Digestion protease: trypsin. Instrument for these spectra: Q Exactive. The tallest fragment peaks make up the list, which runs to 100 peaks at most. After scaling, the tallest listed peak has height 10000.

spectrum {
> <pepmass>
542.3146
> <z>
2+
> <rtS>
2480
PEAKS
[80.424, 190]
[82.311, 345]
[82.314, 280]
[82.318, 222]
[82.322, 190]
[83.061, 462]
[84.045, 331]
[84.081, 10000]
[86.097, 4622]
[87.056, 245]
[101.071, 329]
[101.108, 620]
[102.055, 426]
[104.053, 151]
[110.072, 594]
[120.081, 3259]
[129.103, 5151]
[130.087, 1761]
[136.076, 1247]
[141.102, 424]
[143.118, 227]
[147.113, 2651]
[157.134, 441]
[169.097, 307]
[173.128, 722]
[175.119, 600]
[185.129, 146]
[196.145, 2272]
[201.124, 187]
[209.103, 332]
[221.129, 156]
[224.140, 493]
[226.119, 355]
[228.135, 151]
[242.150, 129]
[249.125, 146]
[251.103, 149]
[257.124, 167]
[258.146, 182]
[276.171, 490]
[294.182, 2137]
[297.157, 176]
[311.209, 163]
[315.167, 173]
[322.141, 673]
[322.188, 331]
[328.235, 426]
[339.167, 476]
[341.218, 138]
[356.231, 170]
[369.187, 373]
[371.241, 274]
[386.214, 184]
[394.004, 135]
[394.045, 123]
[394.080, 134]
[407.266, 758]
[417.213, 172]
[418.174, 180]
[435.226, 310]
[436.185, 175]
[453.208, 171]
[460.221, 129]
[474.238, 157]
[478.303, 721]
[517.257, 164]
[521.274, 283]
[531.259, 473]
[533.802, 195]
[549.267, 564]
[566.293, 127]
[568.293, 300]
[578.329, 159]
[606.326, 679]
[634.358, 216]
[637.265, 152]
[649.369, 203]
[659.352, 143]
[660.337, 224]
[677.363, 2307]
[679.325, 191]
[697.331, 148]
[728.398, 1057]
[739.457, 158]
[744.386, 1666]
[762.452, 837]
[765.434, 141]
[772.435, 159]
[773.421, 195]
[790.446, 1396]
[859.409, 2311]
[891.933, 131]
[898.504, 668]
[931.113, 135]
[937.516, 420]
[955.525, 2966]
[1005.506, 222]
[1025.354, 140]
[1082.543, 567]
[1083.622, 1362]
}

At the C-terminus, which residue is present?
K, that is, lysine.

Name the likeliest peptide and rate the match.
KGGISYALFK
How sure: 99%

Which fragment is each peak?
y1	147.11
y2	294.18
y3	407.27
y4	478.30
y6	728.40
y8	898.50
y9	955.53
b4	356.23
b6	606.33
b7	677.36
b8	790.45
b9	937.52
y1-H2O	129.10
y1-NH3	130.09
y2-H2O	276.17
b2-NH3	169.10
b3-NH3	226.12
b7-H2O	659.35
b7-NH3	660.34
b8-H2O	772.44
b8-NH3	773.42
a1	101.11
a4	328.24
a6	578.33
a7	649.37
a8	762.45
precursor-NH3(2+)	533.80
precursor	1083.62
internal-AL-CO	157.13
internal-IS-CO	173.13
internal-AL	185.13
internal-IS	201.12
internal-GGI	228.14
internal-SY	251.10
internal-GIS	258.15
internal-GGIS	315.17
internal-SYA	322.14
internal-ISYA	435.23
imm. K-NH3	84.08
imm. L/I	86.10
imm. F	120.08
imm. Y	136.08

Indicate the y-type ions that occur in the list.
y1, y2, y3, y4, y6, y8 and y9.

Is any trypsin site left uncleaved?
The peptide has 1, after K1.